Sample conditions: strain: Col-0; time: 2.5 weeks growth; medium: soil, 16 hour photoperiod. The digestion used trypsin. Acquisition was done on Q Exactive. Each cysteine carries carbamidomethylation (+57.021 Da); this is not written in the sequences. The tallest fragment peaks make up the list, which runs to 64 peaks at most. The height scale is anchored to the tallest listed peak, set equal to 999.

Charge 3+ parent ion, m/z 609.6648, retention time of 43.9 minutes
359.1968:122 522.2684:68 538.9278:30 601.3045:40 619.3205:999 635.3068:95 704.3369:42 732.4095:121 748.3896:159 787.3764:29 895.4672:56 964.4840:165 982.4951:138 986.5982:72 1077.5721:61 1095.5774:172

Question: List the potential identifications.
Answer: KYEDVLFSLLPYPSR, almost certain, 99%

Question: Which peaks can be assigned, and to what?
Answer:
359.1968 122 none
522.2684 68 y4
538.9278 30 none
601.3045 40 y5-H2O
619.3205 999 y5
635.3068 95 b5
704.3369 42 none
732.4095 121 y6
748.3896 159 b6
787.3764 29 none
895.4672 56 b7
964.4840 165 b8-H2O
982.4951 138 b8
986.5982 72 none
1077.5721 61 b9-H2O
1095.5774 172 b9

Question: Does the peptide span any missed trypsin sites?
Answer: Missed sites: 1, after K1.

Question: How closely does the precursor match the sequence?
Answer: From the calculated m/z, 609.6611, an error of +6.1 ppm follows.